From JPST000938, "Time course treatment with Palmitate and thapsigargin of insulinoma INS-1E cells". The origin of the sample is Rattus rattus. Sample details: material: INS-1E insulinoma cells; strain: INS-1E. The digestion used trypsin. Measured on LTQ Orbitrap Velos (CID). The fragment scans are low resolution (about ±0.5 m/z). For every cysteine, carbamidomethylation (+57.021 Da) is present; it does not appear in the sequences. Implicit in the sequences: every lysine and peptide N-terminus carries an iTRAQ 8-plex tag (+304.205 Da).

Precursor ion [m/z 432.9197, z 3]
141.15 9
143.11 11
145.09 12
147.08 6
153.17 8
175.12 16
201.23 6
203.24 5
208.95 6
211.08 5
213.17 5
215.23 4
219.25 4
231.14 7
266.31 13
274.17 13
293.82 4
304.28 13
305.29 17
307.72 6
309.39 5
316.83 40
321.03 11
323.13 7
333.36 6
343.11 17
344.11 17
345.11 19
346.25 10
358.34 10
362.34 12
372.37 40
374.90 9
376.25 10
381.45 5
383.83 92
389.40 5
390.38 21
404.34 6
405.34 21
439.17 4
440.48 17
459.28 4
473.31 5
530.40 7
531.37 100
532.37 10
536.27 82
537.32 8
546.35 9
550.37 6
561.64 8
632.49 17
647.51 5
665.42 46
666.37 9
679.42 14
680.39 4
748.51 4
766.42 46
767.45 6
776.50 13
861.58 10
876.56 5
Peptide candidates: {"LITEDFVR": 0.99}
Modified residues: only the fixed ones; Chemical formula: C52[13C]7H97N14[15N]O17; Cleavages seen: 7 of 7; Neutral mass: 1295.737 Da; Order not fixed by the main ion series: none
Peak labels: y1 175.12, y3^2 211.08, b2^2 266.31, y2 274.17, b3^2 316.83, y5^2 333.36, b4-18^2 372.37, b4^2 381.45, y6^2 383.83, a1 390.38, y7^2 440.48, b2 531.37, b2 isotope 532.37, y4 536.27, y4 isotope 537.32, b3 632.49, y5 665.42, y5 isotope 666.37, y6 766.42, y6 isotope 767.45, b5 876.56